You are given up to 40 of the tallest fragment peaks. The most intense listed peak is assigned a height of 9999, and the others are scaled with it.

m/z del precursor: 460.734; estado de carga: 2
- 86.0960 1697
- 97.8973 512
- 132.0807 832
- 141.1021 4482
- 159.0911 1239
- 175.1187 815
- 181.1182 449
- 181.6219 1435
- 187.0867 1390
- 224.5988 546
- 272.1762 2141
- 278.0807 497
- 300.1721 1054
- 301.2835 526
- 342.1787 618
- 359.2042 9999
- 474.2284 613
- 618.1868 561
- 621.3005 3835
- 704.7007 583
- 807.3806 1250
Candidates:
* LWFDPSR (99%)
Calculated monoisotopic mass: 919.4552 Da; Explained intensity: 66%; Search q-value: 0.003; Measured neutral mass: 919.453 Da; Peptide ends: one end was not made by the enzyme
Ions assigned: 86.0960 [imm. L/I], 159.0911 [imm. W], 175.1187 [y1], 272.1762 [a2], 300.1721 [b2], 342.1787 [y3-NH3], 359.2042 [y3], 474.2284 [y4], 621.3005 [y5], 807.3806 [y6]

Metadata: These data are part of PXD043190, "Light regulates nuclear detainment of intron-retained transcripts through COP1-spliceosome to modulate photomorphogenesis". Origin (species): Arabidopsis thaliana. Sample details: genotype: DCS1 overexpression (YFP tag); treatment: immunoprecipitation bait DCS1 (YFP tag). Protease used: trypsin. Precursors were fragmented using HCD; instrument: Orbitrap Fusion.